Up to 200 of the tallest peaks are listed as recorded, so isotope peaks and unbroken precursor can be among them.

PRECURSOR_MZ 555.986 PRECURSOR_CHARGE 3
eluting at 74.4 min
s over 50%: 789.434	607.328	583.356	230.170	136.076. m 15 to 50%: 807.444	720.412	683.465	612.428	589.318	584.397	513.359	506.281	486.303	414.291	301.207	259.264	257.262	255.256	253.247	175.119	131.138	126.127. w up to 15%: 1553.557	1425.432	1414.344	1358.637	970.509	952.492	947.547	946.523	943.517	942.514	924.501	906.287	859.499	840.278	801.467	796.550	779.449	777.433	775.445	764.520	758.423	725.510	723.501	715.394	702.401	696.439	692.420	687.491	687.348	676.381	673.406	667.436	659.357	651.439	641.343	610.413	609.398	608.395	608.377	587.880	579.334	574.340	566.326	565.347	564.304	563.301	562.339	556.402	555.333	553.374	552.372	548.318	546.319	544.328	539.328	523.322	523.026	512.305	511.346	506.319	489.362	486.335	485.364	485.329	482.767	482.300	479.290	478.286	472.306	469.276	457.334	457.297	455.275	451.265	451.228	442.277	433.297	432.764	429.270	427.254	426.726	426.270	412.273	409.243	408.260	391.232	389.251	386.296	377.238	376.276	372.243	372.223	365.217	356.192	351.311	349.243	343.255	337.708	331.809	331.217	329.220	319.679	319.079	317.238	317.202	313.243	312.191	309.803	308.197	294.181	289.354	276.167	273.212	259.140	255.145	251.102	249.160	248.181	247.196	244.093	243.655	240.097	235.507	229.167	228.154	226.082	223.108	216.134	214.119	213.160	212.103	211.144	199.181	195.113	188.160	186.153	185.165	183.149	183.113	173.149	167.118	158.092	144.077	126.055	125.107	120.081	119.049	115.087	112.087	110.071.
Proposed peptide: [+229.1629]-FETLSYLPPLTR [99%]
Mods: a TMT 6/10/11-plex tag on the N-terminus
Calculated monoisotopic mass: 1664.9340 Da
Residues the ladder does not order: none
Fragment annotation:
112.09 immonium R-17
120.08 immonium F
126.13 reporter
131.14 reporter
136.08 immonium Y
158.09 y1-17
167.12 PP-28 internal
175.12 y1
183.15 LP-28 internal
195.11 PP internal
211.14 LP internal
223.11 SY-28 internal
230.17 tag ion
243.66 y4^2+
251.10 SY internal
259.14 y2-17
276.17 y2
294.18 PLT-18 internal
308.20 LPP internal
312.19 PLT internal
349.24 a1
372.22 y3-17
377.24 b1
389.25 y3
409.24 PPLT internal
469.28 y4-17
478.29 a2
479.29 a2 iso1
486.30 y4
506.28 b2
565.35 y5-18
566.33 y5-17
579.33 a3
583.36 y5
589.32 b3-18
607.33 b3
692.42 a4
696.44 y6
702.40 b4-18
720.41 b4
779.45 a5
789.43 b5-18
807.44 b5
859.50 y7
942.51 a6
943.52 a6 iso1
952.49 b6-18
970.51 b6

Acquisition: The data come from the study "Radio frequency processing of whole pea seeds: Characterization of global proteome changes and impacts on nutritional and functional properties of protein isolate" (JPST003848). This one is from Lathyrus oleraceus subsp. oleraceus. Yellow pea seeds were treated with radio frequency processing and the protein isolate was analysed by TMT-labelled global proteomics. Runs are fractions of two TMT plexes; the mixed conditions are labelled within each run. Conditions of this sample: material: seed protein isolate. The digesting enzyme was trypsin. Source instrument: Q Exactive.